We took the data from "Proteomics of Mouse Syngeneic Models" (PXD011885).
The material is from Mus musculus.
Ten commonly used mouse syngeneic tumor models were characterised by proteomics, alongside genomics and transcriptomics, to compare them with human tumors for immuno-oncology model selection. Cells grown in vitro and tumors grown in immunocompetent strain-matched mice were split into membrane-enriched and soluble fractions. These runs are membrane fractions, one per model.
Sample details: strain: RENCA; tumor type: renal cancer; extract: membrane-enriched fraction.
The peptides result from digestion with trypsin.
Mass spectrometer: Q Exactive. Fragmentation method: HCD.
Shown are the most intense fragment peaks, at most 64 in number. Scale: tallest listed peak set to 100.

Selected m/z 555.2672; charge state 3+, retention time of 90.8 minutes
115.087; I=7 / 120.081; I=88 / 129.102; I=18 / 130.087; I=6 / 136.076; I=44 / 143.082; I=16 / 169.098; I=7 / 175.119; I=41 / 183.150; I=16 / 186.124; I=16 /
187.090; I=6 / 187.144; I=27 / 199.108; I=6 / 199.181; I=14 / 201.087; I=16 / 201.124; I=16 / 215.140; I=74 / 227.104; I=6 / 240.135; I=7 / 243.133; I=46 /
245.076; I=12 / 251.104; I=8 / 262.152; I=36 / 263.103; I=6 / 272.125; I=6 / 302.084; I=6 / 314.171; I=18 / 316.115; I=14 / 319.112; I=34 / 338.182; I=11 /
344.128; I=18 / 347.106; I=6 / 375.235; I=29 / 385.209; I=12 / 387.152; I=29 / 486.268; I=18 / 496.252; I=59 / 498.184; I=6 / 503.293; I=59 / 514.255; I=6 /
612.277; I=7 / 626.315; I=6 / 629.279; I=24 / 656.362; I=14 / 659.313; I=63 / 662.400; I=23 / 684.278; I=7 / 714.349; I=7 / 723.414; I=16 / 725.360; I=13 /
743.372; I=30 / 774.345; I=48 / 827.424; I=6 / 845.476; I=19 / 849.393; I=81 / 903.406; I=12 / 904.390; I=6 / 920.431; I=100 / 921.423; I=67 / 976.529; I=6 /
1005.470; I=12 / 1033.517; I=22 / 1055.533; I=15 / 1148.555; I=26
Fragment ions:
* 175.119 = y1 +R
* 338.182 = y2 +Y
* 496.252 = y4 +GT
* 659.313 = y5 +Y
* 774.345 = y6 +D
* 921.423 = y7 +F
* 743.372 = b7
* 1005.470 = b9 +FD
* 903.406 = y7-18
* 904.390 = y7-17
* 612.277 = b6-18
* 725.360 = b7-18
* 344.128 = internal-PMD
* 120.081 = Imm-F
* 136.076 = Imm-Y
Suggested sequence: KAPMDSLFDYGTYR
Match confidence: strong
Molecular formula: C75H110N18O23S
Error: +5.1 ppm
Intensity explained: 35%
Bond coverage: 6 of 13
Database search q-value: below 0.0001
Neutral mass: 1662.780 Da